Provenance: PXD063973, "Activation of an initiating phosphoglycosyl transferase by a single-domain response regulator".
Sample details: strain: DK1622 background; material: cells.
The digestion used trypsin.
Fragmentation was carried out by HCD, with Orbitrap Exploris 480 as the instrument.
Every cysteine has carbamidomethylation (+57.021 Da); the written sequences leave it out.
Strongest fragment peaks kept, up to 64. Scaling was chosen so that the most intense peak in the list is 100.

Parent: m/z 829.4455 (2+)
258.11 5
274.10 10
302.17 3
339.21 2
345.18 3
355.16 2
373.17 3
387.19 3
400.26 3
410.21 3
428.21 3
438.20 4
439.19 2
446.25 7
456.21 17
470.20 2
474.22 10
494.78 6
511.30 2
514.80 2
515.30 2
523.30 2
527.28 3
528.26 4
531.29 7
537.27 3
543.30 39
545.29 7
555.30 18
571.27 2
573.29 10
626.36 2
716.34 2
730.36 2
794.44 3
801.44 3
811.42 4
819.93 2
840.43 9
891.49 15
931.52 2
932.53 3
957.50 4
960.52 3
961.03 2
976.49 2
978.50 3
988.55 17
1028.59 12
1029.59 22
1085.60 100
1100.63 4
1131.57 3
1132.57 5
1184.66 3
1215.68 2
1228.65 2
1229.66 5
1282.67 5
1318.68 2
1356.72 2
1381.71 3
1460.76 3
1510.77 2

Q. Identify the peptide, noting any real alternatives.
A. SLTGDVPPPPAAPPDVK
Confidence in the match: very strong

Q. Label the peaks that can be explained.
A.
274.10	internal TGD
302.17	b3
373.17	internal TGDV
387.19	internal LTGD
446.25	y9^2
456.21	b5-18
474.22	b5
494.78	y10^2
531.29	internal PPPPAA
543.30	y11^2
545.29	a6
573.29	b6
626.36	y6
794.44	y8
891.49	y9
988.55	y10
1085.60	y11
1282.67	y13-17
1356.72	y14

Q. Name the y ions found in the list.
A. y6, y8, y9, y10, y11 and y14.

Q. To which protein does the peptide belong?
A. Uncharacterized protein (MXAN_2454, Q1D9J9), residues 154 to 170.

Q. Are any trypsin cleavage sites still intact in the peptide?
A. No missed sites.